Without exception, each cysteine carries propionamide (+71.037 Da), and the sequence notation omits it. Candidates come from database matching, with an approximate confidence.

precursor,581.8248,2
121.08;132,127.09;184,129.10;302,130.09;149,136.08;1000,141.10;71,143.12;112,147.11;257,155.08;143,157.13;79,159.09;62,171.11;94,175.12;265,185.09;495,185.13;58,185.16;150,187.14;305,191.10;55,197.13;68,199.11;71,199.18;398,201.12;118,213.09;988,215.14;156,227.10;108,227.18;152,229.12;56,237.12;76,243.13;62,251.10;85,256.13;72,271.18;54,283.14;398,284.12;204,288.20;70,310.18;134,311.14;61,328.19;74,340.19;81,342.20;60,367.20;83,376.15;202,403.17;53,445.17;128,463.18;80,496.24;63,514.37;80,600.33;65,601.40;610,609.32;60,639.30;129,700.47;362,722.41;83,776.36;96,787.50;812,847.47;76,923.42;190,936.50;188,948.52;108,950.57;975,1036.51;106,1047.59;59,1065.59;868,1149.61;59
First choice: PDYSVSLLLR
Match confidence: 0.99
Mods: none
Monoisotopic mass: 1161.6394 Da
Precursor error: -3.7 ppm
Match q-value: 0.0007
Precursor neutral mass: 1161.635 Da
Explained peaks: {"175.12": "y1", "288.20": "y2", "514.37": "y4", "601.40": "y5", "700.47": "y6", "787.50": "y7", "950.57": "y8", "1065.59": "y9", "213.09": "b2", "376.15": "b3", "463.18": "b4", "271.18": "y2-NH3", "1047.59": "y9-H2O", "445.17": "b4-H2O", "185.09": "a2", "199.18": "int. LL-CO", "201.12": "int. SL", "227.18": "int. LL", "251.10": "int. YS", "136.08": "imm. Y"}

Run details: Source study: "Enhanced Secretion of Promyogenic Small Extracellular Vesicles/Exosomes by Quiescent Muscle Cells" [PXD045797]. Organism(s): Mus musculus. Conditions of this sample: strain: C2C12A2 myoblast subclone; material: small extracellular vesicles (exosomes) from culture supernatant; extract: ultracentrifugation exosome pellet, SDS-PAGE in-gel trypsin digest. Digestion enzyme: trypsin. Instrument: Orbitrap Exploris 240 (fragmentation by HCD).